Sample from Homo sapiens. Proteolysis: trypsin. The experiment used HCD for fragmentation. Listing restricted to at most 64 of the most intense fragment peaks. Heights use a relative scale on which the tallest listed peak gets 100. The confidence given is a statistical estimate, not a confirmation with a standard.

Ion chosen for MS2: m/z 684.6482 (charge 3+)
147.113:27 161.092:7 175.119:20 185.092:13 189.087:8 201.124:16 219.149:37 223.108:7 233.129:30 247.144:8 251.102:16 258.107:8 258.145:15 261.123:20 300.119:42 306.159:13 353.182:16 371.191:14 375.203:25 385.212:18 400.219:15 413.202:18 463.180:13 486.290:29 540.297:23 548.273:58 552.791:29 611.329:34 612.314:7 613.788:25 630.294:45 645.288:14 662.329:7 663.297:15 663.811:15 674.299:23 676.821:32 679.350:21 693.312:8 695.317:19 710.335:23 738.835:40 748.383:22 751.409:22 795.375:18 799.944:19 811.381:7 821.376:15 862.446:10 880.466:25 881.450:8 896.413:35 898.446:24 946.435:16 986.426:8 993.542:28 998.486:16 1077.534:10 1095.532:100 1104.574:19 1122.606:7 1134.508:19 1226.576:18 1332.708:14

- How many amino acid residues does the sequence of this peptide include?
  17 amino acid residues.

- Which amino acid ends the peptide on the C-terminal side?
  Lysine [K].

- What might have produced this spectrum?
  1) YPSDISYMPSYHAHQQK	99%

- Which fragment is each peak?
  147.113	y1
185.092	int. PS
201.124	int. IS
223.108	int. SY-28
233.129	a2
251.102	int. SY
258.145	y2-17
261.123	b2
300.119	int. PSD
413.202	int. PSDI
463.180	b4
540.297	y4
548.273	y9^2
611.329	y5
613.788	y10^2
630.294	y16^3
645.288	b6-18
663.297	b6
693.312	int. PSYHAH
695.317	y11^2
738.835	y12^2
748.383	y6
795.375	y13^2
896.413	y15^2
998.486	y8
1077.534	y9-18
1095.532	y9
1226.576	y10